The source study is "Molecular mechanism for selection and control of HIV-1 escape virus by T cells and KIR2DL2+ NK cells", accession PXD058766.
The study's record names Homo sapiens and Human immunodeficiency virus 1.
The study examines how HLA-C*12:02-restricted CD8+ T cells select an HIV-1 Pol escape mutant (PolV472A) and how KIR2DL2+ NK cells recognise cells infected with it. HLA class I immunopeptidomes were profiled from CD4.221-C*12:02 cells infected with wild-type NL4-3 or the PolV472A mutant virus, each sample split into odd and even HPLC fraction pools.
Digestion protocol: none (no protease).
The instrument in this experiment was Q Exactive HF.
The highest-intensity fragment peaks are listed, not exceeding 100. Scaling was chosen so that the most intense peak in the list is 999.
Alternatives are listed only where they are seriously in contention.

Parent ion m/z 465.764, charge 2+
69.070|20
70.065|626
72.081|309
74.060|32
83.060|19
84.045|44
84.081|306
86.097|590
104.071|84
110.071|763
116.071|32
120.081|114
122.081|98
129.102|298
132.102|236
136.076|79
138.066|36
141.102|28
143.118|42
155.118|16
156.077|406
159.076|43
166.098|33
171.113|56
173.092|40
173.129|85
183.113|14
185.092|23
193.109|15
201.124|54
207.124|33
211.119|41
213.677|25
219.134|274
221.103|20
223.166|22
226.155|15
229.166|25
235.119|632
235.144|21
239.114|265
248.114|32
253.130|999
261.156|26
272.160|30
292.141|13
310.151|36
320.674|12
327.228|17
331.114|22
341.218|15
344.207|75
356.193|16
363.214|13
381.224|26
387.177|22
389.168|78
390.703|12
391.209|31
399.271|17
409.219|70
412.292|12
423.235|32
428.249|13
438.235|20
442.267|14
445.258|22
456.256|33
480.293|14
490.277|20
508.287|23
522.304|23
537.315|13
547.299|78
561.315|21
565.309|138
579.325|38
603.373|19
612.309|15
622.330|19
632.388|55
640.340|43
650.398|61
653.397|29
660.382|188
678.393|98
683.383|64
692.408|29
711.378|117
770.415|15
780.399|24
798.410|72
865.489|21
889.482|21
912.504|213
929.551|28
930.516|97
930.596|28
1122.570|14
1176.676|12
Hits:
1. HTAVVGIPH 0.99
Theoretical neutral mass: 929.5083 Da
Bond coverage: 7 of 8
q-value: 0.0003
Organism: Homo sapiens
Marked peaks: 156.077 y1; 253.130 y2; 423.235 y4; 522.304 y5; 692.408 y7; 239.114 b2; 310.151 b3; 409.219 b4; 508.287 b5; 565.309 b6; 678.393 b7; 138.066 y1-H2O; 235.119 y2-H2O; 221.103 b2-H2O; 292.141 b3-H2O; 391.209 b4-H2O; 490.277 b5-H2O; 547.299 b6-H2O; 660.382 b7-H2O; 211.119 a2; 381.224 a4; 480.293 a5; 537.315 a6; 650.398 a7; 930.516 precursor; 143.118 int. AV-CO; 171.113 int. AV; 173.092 int. TA; 272.160 int. TAV; 70.065 Imm-P; 72.081 Imm-V; 74.060 Imm-T; 86.097 Imm-L/I; 110.071 Imm-H